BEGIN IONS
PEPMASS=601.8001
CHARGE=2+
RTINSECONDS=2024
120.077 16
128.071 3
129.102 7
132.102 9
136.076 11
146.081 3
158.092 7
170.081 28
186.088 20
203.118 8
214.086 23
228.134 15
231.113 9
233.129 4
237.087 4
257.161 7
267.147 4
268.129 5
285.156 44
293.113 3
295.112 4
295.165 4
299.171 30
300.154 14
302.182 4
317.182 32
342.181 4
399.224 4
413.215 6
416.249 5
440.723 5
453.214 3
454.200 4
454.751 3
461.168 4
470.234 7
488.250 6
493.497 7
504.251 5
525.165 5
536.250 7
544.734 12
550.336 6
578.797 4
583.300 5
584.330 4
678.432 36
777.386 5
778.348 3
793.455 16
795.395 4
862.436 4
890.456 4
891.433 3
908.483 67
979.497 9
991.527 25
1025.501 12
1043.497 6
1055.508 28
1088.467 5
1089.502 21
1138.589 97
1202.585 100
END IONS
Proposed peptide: FM[+15.9949]DDKRVYI
How sure: very high, 99%
PTMs: oxidation on M2; Elemental formula: C54H83N13O16S; Monoisotopic mass: 1201.5801 Da; Explained intensity: 38%; Source protein: Histone deacetylase 11 (HDAC11, Q96DB2); Location: 192-200; Measured neutral mass: 1201.586 Da; Residues whose order the peaks leave open: R6-V7
Fragment assignments: 132.102 is y1 | 295.165 is y2 | 550.336 is y4 | 678.432 is y5 | 793.455 is y6 | 908.483 is y7 | 454.751 is y7 2+ | 1055.508 is y8 | 295.112 is b2 | 525.165 is b4 | 536.250 is b8 2+ | 991.527 is y8-CH4SO | 231.113 is b2-CH4SO | 461.168 is b4-CH4SO | 1202.585 is prec | 136.076 is imm. Y

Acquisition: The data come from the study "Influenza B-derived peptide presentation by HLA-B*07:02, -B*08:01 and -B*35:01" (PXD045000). The sample was prepared from Homo sapiens. The sample: strain: C1R.B*35:01; material: B-lymphoblastoid cells; genotype: transfected with HLA-B*35:01; treatment: uninfected; extract: HLA class I peptides immunopurified with W6/32 antibody; fraction: pool 9. The peptides were measured without protease digestion. The data come from Q Exactive.